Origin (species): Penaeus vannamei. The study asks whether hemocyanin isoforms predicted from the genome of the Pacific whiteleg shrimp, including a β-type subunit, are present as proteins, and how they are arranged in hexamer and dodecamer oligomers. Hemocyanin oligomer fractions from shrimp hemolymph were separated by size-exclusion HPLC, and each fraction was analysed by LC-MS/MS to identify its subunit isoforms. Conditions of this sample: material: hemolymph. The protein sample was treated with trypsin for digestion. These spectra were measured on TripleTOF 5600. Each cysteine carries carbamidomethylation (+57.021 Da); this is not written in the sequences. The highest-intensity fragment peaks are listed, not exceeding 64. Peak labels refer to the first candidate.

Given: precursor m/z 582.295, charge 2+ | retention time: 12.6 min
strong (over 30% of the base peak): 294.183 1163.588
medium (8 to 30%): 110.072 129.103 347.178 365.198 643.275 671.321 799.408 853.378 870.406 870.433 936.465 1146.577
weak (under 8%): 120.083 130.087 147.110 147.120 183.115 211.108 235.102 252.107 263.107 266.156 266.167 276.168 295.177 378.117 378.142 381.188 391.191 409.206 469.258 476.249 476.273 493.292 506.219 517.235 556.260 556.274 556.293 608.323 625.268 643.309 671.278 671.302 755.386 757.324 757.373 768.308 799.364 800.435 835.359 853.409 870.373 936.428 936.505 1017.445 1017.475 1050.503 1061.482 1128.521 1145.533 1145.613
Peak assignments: 110.072 is immonium H, 120.083 is immonium F, 129.103 is y1-H2O, 130.087 is y1-NH3, 147.110 is y1, 211.108 is b2-NH3, 252.107 is internal NH, 294.183 is y2, 347.178 is b3-H2O, 365.198 is b3, 381.188 is internal HKD, 391.191 is y3-H2O, 409.206 is y3, 493.292 is b4, 517.235 is y8-NH3 2+, 556.274 is y4, 608.323 is b5, 671.302 is y5, 755.386 is b6, 799.408 is y6, 853.378 is b7-NH3, 870.406 is b7, 936.465 is y7, 1017.475 is b8, 1050.503 is y8, 1163.588 is prec
Peptide call: LNHKDFDFK (firm, 99%)
Modified residues: none
Formula: C54H78N14O15
Theoretical neutral mass: 1162.5771 Da
Intensity explained: 64%
Neutral mass: 1162.575 Da
Residues the ladder does not order: none